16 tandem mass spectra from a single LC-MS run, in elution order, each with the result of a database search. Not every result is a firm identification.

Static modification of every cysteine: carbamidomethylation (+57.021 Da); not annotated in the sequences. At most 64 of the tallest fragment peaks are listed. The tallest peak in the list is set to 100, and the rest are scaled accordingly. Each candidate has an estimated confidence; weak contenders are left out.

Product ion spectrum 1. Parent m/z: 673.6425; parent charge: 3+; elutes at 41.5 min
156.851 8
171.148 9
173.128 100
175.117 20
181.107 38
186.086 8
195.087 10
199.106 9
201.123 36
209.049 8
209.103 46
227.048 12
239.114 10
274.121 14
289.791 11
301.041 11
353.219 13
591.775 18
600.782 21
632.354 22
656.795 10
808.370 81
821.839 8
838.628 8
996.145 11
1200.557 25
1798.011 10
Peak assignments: 175.117 [y1 +R], 808.370 [y7], 1200.557 [y11], 600.782 [y11^2], 201.123 [b2 +TV], 591.775 [y11-H2O^2], 173.128 [a2], 195.087 [int GH], 199.106 [int PT], 239.114 [int HT], 274.121 [int LC]
Possible peptides:
#1 TVLCM[+15.9949]PTPGHTPGGVCYR | 60%
Neutral mass: 2017.906 Da

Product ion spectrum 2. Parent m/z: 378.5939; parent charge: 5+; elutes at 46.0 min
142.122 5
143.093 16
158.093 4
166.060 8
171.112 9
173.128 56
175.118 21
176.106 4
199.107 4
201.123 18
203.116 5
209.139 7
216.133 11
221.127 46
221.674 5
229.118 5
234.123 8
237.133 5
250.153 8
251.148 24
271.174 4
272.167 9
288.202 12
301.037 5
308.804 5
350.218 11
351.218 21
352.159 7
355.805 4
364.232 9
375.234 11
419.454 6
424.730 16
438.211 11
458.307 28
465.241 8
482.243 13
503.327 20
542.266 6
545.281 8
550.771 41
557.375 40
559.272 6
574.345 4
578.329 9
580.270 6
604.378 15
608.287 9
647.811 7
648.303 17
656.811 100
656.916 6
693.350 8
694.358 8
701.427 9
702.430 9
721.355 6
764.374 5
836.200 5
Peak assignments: 175.118 [y1 +R], 288.202 [y2 +L], 545.281 [y4 +PC], 424.730 [y6^2 +RF], 482.243 [y7^2 +D], 550.771 [y8^2 +H], 608.287 [y9^2 +D], 656.811 [y10^2 +P], 438.211 [y10^3], 764.374 [y12^2 +SK], 721.355 [b12^2], 158.093 [y1-NH3], 271.174 [y2-NH3], 647.811 [y10-H2O^2], 648.303 [y10-NH3^2]
Possible peptides:
#1 LTFSKPDHDRFPCLR | 99%
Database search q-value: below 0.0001; Protein match: 1-deoxy-D-xylulose 5-phosphate reductoisomerase (dxr, A0A0K2GA35); Protein positions: 293-307; Taxon: Nitrospira moscoviensis; Neutral mass: 1887.933 Da
Probable second peptide in the scan: IIHVDIDPTSIRK, 4+, precursor 377.47. Ions: 364.232 [b3], 503.327 [y4], 578.329 [b5], 604.378 [y5], 701.427 [y6]

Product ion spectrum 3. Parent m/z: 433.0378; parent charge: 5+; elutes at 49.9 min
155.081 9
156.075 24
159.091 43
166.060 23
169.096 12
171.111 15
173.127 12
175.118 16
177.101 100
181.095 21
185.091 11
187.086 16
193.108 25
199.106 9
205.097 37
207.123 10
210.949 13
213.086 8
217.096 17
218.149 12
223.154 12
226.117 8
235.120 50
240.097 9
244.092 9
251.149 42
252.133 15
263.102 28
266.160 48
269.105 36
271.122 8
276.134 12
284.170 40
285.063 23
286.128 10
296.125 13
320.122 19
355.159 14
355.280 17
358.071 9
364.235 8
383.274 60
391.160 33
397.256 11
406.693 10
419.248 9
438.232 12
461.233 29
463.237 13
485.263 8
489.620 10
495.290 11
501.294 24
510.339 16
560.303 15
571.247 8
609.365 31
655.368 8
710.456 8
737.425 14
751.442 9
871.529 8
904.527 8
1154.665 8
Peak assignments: 284.170 [y2 +HK], 397.256 [y3 +I], 510.339 [y4 +L], 710.456 [y6 +TV], 904.527 [y8 +GH], 1154.665 [y10 +HL], 751.442 [y13^2 +PHL], 501.294 [y13^3], 276.134 [b3 +AGF], 391.160 [b4 +D], 266.160 [y2-H2O], 571.247 [b6-H2O]
Possible peptides:
#1 AGFDPTAPHLHLGHTVLIHK | 90%
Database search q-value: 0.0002; Protein match: Tyrosine--tRNA ligase (tyrS, A0A0K2GCB0); Protein positions: 42-61; Taxon: Nitrospira moscoviensis; Neutral mass: 2160.153 Da

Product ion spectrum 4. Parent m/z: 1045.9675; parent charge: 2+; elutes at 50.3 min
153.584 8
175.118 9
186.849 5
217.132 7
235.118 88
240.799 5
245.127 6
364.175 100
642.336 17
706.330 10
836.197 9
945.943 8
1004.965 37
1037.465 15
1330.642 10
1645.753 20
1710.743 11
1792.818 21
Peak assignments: 175.118 [y1 +R], 706.330 [y5], 235.118 [b2 +HP], 642.336 [y5-CH4SO], 1330.642 [y11-CH4SO], 1645.753 [y13-CH4SO], 1792.818 [y14-CH4SO], 364.175 [b3-H2O], 1037.465 [precursor-NH3^2], 217.132 [int PF-CO], 245.127 [int PF]
Possible peptides:
#1 HPFWEETNESKPM[+15.9949]WTR | 60%
Neutral mass: 2089.920 Da

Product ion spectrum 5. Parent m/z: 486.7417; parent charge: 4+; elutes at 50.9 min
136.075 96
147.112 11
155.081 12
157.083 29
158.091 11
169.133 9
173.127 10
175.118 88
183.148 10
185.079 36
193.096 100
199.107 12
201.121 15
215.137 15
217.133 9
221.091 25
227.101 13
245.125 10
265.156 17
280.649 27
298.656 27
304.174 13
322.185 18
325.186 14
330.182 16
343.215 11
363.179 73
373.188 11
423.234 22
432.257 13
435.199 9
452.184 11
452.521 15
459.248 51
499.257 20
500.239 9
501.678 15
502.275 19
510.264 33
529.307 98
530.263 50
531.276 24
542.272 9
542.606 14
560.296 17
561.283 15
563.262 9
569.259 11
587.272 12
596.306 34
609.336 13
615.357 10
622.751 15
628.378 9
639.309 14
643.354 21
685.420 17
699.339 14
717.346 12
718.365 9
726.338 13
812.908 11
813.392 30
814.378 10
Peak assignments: 175.118 [y1 +R], 322.185 [y2 +F], 459.248 [y3 +H], 596.306 [y4 +H], 298.656 [y4^2], 499.257 [y12^3], 812.908 [y13^2 +E], 542.272 [y13^3], 221.091 [b2 +GY], 158.091 [y1-NH3], 304.174 [y2-H2O], 193.096 [a2], 136.075 [Y immonium], 542.606 [y13^3 isotope]
Possible peptides:
#1 GYVEGRFPEEALHHFR | 90%
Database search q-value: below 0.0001; Protein match: Pyruvate dehydrogenase E1 component (pdhA, A0A0K2GIK6); Protein positions: 155-170; Taxon: Nitrospira moscoviensis; Neutral mass: 1942.938 Da

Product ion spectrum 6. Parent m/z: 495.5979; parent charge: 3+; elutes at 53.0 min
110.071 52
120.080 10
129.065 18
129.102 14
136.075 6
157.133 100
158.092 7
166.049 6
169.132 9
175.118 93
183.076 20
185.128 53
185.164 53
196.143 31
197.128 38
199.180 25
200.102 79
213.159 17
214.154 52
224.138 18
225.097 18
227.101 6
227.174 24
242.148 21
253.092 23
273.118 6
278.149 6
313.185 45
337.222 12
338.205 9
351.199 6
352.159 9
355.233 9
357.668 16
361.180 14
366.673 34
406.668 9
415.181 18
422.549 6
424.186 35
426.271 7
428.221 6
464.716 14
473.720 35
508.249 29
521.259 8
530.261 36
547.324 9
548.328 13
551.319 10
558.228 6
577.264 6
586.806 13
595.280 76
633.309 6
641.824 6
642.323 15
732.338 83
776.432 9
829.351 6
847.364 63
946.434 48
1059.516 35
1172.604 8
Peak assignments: 175.118 [y1 +R], 361.180 [y3 +AD], 508.249 [y4 +F], 595.280 [y5 +S], 732.338 [y6 +H], 366.673 [y6^2], 847.364 [y7 +D], 424.186 [y7^2], 946.434 [y8 +V], 473.720 [y8^2], 1059.516 [y9 +L], 530.261 [y9^2], 1172.604 [y10 +I], 586.806 [y10^2], 185.128 [b2 +LA], 313.185 [b3 +Q], 426.271 [b4 +I], 158.092 [y1-NH3], 273.118 [y2-NH3], 577.264 [y5-H2O], 357.668 [y6-H2O^2], 829.351 [y7-H2O], 415.181 [y7-H2O^2], 464.716 [y8-H2O^2], 521.259 [y9-H2O^2], 641.824 [y11-H2O^2], 642.323 [y11-NH3^2], 157.133 [a2], 185.164 [int LV-CO], 199.180 [int IL-CO], 200.102 [int AQ], 213.159 [int LV], 214.154 [int QI-CO], 225.097 [int HS], 227.174 [int IL], 242.148 [int QI], 253.092 [int DH], 352.159 [int VDH], 355.233 [int QIL], 110.071 [H immonium], 120.080 [F immonium]
Possible peptides:
#1 LAQILVDHSFADR | 99%
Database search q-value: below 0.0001; Protein match: Acetylornithine aminotransferase (argD, A0A0K2G7C3); Protein positions: 86-98; Taxon: Nitrospira moscoviensis; Neutral mass: 1483.772 Da

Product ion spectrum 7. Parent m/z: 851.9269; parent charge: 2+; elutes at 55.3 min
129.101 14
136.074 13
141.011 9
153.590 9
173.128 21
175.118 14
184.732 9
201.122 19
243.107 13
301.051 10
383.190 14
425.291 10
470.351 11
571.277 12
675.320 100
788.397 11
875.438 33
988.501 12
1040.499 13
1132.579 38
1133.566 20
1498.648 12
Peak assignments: 175.118 [y1 +R], 675.320 [y6], 788.397 [y7 +I], 875.438 [y8 +S], 988.501 [y9 +L], 1132.579 [y11 +GS], 201.122 [b2 +SL], 571.277 [b6], 173.128 [a2], 243.107 [int NQ]
Possible peptides:
#1 SLAGNQGSLSIPMTNGR | 90%
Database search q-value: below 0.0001; Protein match: Molybdopterin synthase catalytic subunit (NITMOv2_1438, A0A0K2GA93); Protein positions: 40-56; Taxon: Nitrospira moscoviensis; Neutral mass: 1701.839 Da

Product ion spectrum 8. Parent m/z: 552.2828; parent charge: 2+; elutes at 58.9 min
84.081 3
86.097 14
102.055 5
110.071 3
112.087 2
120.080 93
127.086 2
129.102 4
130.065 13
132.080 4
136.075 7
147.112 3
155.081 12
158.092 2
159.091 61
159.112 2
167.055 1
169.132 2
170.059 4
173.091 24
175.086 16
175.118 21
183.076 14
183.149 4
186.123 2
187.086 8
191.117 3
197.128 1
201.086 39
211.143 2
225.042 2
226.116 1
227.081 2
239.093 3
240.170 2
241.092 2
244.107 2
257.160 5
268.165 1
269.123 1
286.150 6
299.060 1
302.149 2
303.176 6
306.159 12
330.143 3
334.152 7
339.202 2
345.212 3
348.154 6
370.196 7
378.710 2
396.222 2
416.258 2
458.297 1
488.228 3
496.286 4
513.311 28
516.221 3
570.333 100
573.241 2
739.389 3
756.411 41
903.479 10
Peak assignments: 175.118 [y1 +R], 303.176 [y2 +Q], 416.258 [y3 +I], 513.311 [y4 +P], 257.160 [y4^2], 570.333 [y5 +G], 756.411 [y6 +W], 378.710 [y6^2], 903.479 [y7 +F], 201.086 [b2 +EA], 348.154 [b3 +F], 158.092 [y1-NH3], 286.150 [y2-NH3], 496.286 [y4-NH3], 739.389 [y6-NH3], 370.196 [y6-NH3^2], 183.076 [b2-H2O], 330.143 [b3-H2O], 516.221 [b4-H2O], 573.241 [b5-H2O], 102.055 [a1], 173.091 [a2], 127.086 [int GP-CO], 155.081 [int GP], 183.149 [int PI-CO], 211.143 [int PI], 244.107 [int WG], 268.165 [int GPI], 306.159 [int FW-CO], 334.152 [int FW], 339.202 [int PIQ], 396.222 [int GPIQ], 488.228 [int FWGP], 86.097 [L/I immonium], 112.087 [R-NH3 immonium], 120.080 [F immonium], 159.091 [W immonium]
Possible peptides:
#1 EAFWGPIQR | 99%
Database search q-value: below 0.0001; Protein match: Putative Cytochrome c (NITMOv2_0739, A0A0K2G8B3); Protein positions: 60-68; Taxon: Nitrospira moscoviensis; Neutral mass: 1102.551 Da

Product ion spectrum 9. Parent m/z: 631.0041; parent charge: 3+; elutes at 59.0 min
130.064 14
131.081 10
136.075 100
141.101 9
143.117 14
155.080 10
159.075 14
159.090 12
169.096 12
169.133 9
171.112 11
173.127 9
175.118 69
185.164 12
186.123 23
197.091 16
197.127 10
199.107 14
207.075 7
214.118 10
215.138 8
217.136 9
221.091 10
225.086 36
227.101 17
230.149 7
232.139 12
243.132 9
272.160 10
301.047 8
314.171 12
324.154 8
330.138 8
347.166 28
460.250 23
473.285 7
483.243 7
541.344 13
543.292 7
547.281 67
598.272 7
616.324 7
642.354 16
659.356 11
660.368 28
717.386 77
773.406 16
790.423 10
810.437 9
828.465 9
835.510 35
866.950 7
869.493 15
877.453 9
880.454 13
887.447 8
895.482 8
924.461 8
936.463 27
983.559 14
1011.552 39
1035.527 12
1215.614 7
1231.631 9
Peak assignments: 175.118 [y1 +R], 347.166 [y3 +GD], 460.250 [y4 +L], 547.281 [y5 +S], 660.368 [y6 +L], 717.386 [y7 +G], 880.454 [y8 +Y], 895.482 [y17^2], 159.075 [b2 +TG], 272.160 [b3 +L], 541.344 [b5 +LR], 1011.552 [b10], 1231.631 [b12 +YG], 616.324 [b12^2], 330.138 [y3-NH3], 642.354 [y6-H2O], 131.081 [a2], 983.559 [a10], 141.101 [int PA-CO], 143.117 [int GL-CO], 169.096 [int PA], 171.112 [int GL], 221.091 [int YG], 136.075 [Y immonium]
Possible peptides:
#1 TGLLRPATSNYGLSLGDR | 99%
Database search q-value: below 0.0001; Protein match: PIN domain-containing protein (NITMOv2_3011, A0A0K2GEP3); Protein positions: 77-94; Taxon: Nitrospira moscoviensis; Neutral mass: 1889.990 Da

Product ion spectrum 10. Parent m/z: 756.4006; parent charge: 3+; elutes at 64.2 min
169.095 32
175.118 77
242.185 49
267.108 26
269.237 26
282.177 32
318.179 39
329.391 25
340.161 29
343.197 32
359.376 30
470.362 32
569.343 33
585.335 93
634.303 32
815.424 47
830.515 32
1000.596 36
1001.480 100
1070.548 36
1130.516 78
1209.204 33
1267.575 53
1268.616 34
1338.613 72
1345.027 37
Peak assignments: 175.118 [y1 +R], 585.335 [y5], 815.424 [y7 +TE], 1001.480 [y9 +GE], 1130.516 [y10 +E], 1267.575 [y11 +H], 634.303 [y11^2], 1338.613 [y12 +A], 242.185 [b2 +KL], 830.515 [b8], 1000.596 [b10 +VA], 569.343 [b11^2 +H], 282.177 [b3-NH3], 267.108 [int HE], 318.179 [int GLF], 343.197 [int TAVA]
Possible peptides:
#1 KLGLFVTAVAHEGETEPELAR | 90%
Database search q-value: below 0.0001; Protein match: UDP-2,3-diacylglucosamine pyrophosphatase (NITMOv2_3535, A0A0K2GH48); Protein positions: 30-50; Taxon: Nitrospira moscoviensis; Neutral mass: 2266.180 Da

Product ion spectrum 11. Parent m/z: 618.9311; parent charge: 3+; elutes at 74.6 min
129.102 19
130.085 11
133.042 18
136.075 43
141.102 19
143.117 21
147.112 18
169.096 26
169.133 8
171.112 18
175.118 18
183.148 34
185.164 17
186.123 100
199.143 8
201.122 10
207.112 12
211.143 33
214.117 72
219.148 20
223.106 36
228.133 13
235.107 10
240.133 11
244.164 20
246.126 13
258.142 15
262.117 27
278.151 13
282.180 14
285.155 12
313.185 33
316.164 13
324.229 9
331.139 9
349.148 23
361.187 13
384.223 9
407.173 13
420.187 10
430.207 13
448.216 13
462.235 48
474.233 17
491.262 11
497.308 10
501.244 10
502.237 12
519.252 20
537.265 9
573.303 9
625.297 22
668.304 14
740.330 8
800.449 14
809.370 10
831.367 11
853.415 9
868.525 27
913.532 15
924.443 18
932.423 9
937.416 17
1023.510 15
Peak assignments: 147.112 [y1 +K], 537.265 [y4 +NFE], 668.304 [y5 +M], 831.367 [y6 +Y], 932.423 [y7 +T], 407.173 [b3 +FVC], 129.102 [y1-H2O], 130.085 [y1-NH3], 258.142 [y2-H2O], 519.252 [y4-H2O], 219.148 [a2], 133.042 [C(cam) immonium], 136.075 [Y immonium]
Possible peptides:
#1 FVCLNCETYMNFEK | 90%
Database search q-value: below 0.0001; Protein match: Light-independent protochlorophyllide reductase subunit B-like C-terminal domain-containing protein (NITMOv2_0340, A0A0K2G743); Protein positions: 3-16; Taxon: Nitrospira moscoviensis; Neutral mass: 1853.771 Da

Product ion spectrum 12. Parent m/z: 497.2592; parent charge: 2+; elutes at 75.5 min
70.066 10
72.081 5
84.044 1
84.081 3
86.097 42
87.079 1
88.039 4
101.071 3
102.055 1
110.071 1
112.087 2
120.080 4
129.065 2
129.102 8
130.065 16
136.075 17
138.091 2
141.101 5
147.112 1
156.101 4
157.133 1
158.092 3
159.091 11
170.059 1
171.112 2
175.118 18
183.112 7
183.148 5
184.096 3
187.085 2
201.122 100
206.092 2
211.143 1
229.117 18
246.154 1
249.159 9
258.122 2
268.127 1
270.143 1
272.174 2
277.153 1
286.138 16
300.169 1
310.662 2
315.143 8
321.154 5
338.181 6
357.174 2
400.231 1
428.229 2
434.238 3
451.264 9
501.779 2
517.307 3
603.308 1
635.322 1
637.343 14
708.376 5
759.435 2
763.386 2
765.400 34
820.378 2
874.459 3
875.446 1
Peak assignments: 175.118 [y1 +R], 338.181 [y2 +Y], 451.264 [y3 +L], 637.343 [y4 +W], 708.376 [y5 +A], 765.400 [y6 +G], 229.117 [b2 +DL], 286.138 [b3 +G], 357.174 [b4 +A], 158.092 [y1-NH3], 321.154 [y2-NH3], 434.238 [y3-NH3], 310.662 [y4-NH3^2], 268.127 [b3-H2O], 88.039 [a1], 201.122 [a2], 101.071 [int GA-CO], 129.065 [int GA], 171.112 [int LG], 249.159 [int LY-CO], 258.122 [int AW], 272.174 [int WL-CO], 277.153 [int LY], 300.169 [int WL], 315.143 [int GAW], 428.229 [int LGAW], 86.097 [L/I immonium], 112.087 [R-NH3 immonium], 136.075 [Y immonium], 159.091 [W immonium]
Possible peptides:
#1 DLGAWLYR | 99%
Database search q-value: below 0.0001; Protein match: ATP-binding protein (NITMOv2_0506, A0A0K2G8N2); Protein positions: 626-633; Taxon: Nitrospira moscoviensis; Neutral mass: 992.504 Da

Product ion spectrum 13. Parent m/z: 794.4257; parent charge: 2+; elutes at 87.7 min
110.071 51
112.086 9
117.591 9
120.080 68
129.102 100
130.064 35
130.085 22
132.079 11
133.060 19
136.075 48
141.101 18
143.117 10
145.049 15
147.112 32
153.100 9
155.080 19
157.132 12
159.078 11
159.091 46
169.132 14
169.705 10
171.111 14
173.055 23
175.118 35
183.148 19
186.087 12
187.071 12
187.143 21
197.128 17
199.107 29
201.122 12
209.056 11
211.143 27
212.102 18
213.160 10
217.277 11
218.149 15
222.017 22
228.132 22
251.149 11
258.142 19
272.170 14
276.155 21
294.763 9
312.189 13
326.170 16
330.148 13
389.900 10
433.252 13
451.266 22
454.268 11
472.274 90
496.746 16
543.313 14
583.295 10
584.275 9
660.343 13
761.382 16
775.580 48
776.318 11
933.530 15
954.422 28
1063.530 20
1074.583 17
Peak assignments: 147.112 [y1 +K], 276.155 [y2 +E], 472.274 [y4 +PV], 660.343 [y6 +GM], 761.382 [y7 +T], 1074.583 [y10 +SLI], 211.143 [b2 +LP], 312.189 [b3 +T], 129.102 [y1-H2O], 130.085 [y1-NH3], 258.142 [y2-H2O], 454.268 [y4-H2O], 583.295 [b6-H2O], 183.148 [a2], 326.170 [int PVE], 330.148 [int PTM]
Possible peptides:
#1 LPTMASLITGMPVEK | 99%
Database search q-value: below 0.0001; Protein match: Uncharacterized protein (NITMOv2_4502, A0A0K2GIW1); Protein positions: 96-110; Taxon: Nitrospira moscoviensis; Neutral mass: 1586.837 Da

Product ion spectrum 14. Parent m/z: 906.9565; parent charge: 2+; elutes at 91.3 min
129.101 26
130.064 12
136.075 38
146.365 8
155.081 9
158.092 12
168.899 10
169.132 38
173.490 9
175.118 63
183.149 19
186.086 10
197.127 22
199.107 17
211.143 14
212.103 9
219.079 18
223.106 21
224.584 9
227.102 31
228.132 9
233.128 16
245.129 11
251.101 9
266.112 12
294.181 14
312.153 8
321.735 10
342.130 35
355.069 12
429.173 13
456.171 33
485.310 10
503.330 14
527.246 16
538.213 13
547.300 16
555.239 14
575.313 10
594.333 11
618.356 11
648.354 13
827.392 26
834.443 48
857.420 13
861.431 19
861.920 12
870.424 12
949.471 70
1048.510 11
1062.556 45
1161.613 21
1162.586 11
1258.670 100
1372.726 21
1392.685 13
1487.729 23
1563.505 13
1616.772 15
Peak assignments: 175.118 [y1 +R], 547.300 [y4 +SVW], 648.354 [y5 +T], 834.443 [y7 +SV], 949.471 [y8 +D], 1062.556 [y9 +I], 1161.613 [y10 +V], 1258.670 [y11 +P], 1372.726 [y12 +N], 1487.729 [y13 +D], 1616.772 [y14 +E], 857.420 [y15^2 +P], 197.127 [b2 +VP], 555.239 [b5 +EDN], 158.092 [y1-NH3], 538.213 [b5-NH3], 1048.510 [b10-H2O], 169.132 [a2], 527.246 [a5], 199.107 [int PE-CO], 212.103 [int NP], 227.102 [int PE], 342.130 [int PED], 456.171 [int PEDN]
Possible peptides:
#1 VPEDNPVIDSVTSVWR | 99%
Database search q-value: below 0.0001; Protein match: NADH-quinone oxidoreductase, subunits C and D (nuoCD, A0A0K2G8R0); Protein positions: 91-106; Taxon: Nitrospira moscoviensis; Neutral mass: 1811.898 Da

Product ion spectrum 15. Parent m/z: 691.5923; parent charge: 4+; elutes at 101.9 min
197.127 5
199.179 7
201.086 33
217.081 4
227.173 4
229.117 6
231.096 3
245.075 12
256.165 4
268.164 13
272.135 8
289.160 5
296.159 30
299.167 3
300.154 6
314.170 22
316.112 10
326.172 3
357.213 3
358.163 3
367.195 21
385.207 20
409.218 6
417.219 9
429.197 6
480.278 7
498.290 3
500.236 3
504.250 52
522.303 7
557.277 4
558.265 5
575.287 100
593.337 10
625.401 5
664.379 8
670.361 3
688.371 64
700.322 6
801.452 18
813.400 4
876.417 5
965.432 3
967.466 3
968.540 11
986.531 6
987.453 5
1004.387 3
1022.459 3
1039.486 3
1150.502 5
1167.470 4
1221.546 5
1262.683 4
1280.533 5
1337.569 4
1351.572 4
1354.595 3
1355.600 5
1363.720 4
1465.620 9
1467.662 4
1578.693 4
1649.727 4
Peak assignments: 289.160 [y2 +NR], 417.219 [y3 +Q], 504.250 [y4 +S], 575.287 [y5 +A], 688.371 [y6 +L], 801.452 [y7 +I], 986.531 [y9 +GQ], 1262.683 [y11 +YL], 1363.720 [y12 +T], 201.086 [b2 +EA], 314.170 [b3 +I], 385.207 [b4 +A], 498.290 [b5 +I], 813.400 [b8 +DEA], 272.135 [y2-NH3], 557.277 [y5-H2O], 558.265 [y5-NH3], 670.361 [y6-H2O], 967.466 [y17-NH3^2], 296.159 [b3-H2O], 367.195 [b4-H2O], 480.278 [b5-H2O], 357.213 [a4], 199.179 [int IL-CO], 217.081 [int SE], 227.173 [int IL], 229.117 [int ID], 245.075 [int DE], 256.165 [int AIA], 299.167 [int LGQ], 300.154 [int AID], 316.112 [int DEA], 429.197 [int AIDE]
Possible peptides:
#1 EAIAIDEAYSEAHTYLGQILASQNR | 99%
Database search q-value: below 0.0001; Protein match: Putative Type IV pilus biogenesis/stability protein PilW (NITMOv2_3688, A0A0K2GGJ3); Protein positions: 104-128; Taxon: Nitrospira moscoviensis; Neutral mass: 2762.340 Da

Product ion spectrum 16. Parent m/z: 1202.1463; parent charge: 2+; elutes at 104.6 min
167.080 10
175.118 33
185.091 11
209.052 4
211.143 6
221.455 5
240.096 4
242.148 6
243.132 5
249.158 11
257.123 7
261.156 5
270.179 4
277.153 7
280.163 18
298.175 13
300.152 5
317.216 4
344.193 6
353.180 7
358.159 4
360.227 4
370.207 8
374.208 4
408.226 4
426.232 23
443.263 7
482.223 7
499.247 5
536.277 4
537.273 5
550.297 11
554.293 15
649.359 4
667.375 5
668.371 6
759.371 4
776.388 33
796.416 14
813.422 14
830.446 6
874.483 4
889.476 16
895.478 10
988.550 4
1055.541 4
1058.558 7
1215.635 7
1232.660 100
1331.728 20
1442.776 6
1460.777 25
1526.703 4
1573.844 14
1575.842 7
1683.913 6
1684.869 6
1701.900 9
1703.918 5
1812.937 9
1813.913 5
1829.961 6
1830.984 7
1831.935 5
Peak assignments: 175.118 [y1 +R], 550.297 [y4 +FID], 776.388 [y6 +PE], 889.476 [y7 +L], 988.550 [y8 +V], 1232.660 [y10 +PF], 1331.728 [y11 +V], 1460.777 [y12 +E], 1573.844 [y13 +L], 1701.900 [y14 +Q], 1829.961 [y15 +Q], 277.153 [b2 +YL], 374.208 [b3 +P], 830.446 [b7], 759.371 [y6-NH3], 1215.635 [y10-NH3], 1442.776 [y12-H2O], 1683.913 [y14-H2O], 1684.869 [y14-NH3], 1812.937 [y15-NH3], 813.422 [b7-NH3], 1055.541 [b9-NH3], 249.158 [a2], 167.080 [int PS-H2O], 185.091 [int PS], 211.143 [int LP], 242.148 [int IQ], 243.132 [int LE], 257.123 [int QQ], 261.156 [int FI], 280.163 [int LPS-H2O], 298.175 [int LPS], 344.193 [int VPF], 360.227 [int FVL], 370.207 [int IQQ], 426.232 [int PSIQ], 443.263 [int VPFV], 499.247 [int QQLE], 554.293 [int PSIQQ], 667.375 [int PSIQQL]
Possible peptides:
#1 YLPSIQQLEVPFVLPEFIDR | 99%
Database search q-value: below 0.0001; Protein match: Uncharacterized protein (NITMOv2_4865, A0A0K2GJV2); Protein positions: 64-83; Taxon: Nitrospira moscoviensis; Neutral mass: 2402.278 Da

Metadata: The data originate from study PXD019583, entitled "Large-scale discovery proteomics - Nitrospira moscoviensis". The sample originates from Nitrospira moscoviensis. Recorded for this sample: run type: fraction series; strain: M-1; genome: NZ_CP011801.1; material: cells; medium: NOB mineral salts medium with nitrite; setting: membrane bioreactor, steady state; extract: soluble protein fraction, high pH reversed-phase fractionated; fraction: high pH fraction 6. Digestion of the proteins employed trypsin. Acquired on Q Exactive.